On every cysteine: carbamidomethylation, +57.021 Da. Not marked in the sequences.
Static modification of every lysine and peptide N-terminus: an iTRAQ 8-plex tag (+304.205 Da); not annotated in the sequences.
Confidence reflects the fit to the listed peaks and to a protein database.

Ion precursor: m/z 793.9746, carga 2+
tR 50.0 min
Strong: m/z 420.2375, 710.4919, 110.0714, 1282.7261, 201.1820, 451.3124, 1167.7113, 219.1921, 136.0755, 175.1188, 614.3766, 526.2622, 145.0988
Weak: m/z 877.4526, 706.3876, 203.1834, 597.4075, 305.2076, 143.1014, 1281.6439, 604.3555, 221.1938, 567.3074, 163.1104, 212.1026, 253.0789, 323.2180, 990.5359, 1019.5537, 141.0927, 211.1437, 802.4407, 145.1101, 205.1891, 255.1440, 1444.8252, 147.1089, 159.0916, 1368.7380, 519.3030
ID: N[Deamidated]TQIDIPLIVR, probability 0.55
Peak assignments: b1 = 420.2375, y6 = 710.4919, y10 = 1167.7113, y1 = 175.1188, b5 = 877.4526, y5 = 597.4075, b6 = 990.5359

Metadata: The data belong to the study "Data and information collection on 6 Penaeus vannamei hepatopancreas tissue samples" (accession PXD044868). The sample was prepared from Penaeus vannamei. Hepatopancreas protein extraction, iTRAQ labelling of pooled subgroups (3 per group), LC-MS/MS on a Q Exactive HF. The sample: material: hepatopancreas; treatment: white spot syndrome virus infection; time: 12 h post infection. Cleaved with trypsin. Run on Q Exactive HF.